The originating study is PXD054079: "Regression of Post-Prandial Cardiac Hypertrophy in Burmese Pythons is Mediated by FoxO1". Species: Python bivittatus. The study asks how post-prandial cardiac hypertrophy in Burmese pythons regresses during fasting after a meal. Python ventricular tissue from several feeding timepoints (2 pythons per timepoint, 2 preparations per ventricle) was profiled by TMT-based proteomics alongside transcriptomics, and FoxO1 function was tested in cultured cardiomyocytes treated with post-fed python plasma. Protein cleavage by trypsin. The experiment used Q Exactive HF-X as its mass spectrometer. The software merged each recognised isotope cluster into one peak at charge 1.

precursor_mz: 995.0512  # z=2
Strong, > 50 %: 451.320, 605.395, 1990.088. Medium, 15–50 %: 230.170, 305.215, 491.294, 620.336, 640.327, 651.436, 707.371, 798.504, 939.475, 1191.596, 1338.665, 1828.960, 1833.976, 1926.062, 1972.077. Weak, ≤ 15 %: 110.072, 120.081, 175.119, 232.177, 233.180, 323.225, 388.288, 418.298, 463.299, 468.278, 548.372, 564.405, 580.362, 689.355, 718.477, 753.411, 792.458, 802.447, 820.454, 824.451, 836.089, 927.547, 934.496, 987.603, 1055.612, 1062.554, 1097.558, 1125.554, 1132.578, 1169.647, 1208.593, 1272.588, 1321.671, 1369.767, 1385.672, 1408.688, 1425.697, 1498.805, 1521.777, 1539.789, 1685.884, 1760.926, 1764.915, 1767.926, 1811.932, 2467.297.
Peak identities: 451.320 (y1 +K[+304.2071]), 564.405 (y2 +I), 651.436 (y3 +S), 798.504 (y4 +F), 927.547 (y5 +E), 1055.612 (y6 +Q), 1169.647 (y7 +N), 1369.767 (y9 +SL), 1498.805 (y10 +E), 491.294 (b1 +[+304.2071]-W), 620.336 (b2 +E), 707.371 (b3 +S), 820.454 (b4 +L), 934.496 (b5 +N), 1062.554 (b6 +Q), 1191.596 (b7 +E), 1338.665 (b8 +F), 1425.697 (b9 +S), 689.355 (b3-18), 802.447 (b4-18), 463.299 (a1), 792.458 (a4), 120.081 (immonium F), 305.215 (whole tag)
Peptide candidates:
1) [+304.2071]-WESLNQEFSIK[+304.2071] 99%
Calculated mass: 1988.0864 Da | Error: +0.7 ppm | Share of listed intensity explained: 39% | Cleavages seen: 10 of 10 | Protein: Nesprin-1 isoform X2 (SYNE1, A0A9F5IQ97) | Observed mass: 1988.088 Da | Order taken from the database: none